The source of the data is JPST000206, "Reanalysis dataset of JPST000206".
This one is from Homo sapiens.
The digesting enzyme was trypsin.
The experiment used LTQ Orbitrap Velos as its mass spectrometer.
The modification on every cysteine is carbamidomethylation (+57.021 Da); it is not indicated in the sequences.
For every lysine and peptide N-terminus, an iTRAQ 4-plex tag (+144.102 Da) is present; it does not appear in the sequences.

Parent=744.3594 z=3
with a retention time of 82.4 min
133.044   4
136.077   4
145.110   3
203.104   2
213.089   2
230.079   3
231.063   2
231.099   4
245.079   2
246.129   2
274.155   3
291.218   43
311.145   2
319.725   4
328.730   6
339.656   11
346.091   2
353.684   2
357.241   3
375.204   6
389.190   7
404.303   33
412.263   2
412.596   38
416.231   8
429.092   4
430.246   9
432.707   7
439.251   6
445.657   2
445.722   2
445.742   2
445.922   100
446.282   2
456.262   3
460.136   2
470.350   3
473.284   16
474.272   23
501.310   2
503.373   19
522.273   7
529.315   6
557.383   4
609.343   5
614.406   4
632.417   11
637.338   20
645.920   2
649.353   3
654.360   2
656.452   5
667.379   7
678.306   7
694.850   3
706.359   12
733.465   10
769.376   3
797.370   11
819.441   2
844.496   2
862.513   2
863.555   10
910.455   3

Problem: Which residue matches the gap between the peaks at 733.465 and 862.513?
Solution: gap=129.048; residue=glutamate (E); residue mass=129.043

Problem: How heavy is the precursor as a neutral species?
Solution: The calculation (m/z − 1.00728) × 3 returns 2230.056 Da.

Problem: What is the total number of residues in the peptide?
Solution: It contains 16 residues.

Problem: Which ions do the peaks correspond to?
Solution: imm(C(cam)) at 133.044, imm(Y) at 136.077, intact tag at 145.110, b1 at 274.155, y1 at 291.218, int DDD at 346.091, b2 at 375.204, y2 at 404.303, a3 at 446.282, b3-H2O at 456.262, int NDDD at 460.136, b3 at 474.272, y3 at 503.373, a4 at 609.343, y4-H2O at 614.406, y4 at 632.417, b4 at 637.338, y5 at 733.465, a5 at 769.376, b5 at 797.370, y6-H2O at 844.496, y6 at 862.513, b6 at 910.455

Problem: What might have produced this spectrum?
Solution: ETVYCLNDDDETEVLK (near certain)

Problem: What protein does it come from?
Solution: X-ray repair cross-complementing protein 5 (XRCC5, P13010), residues 292 to 307.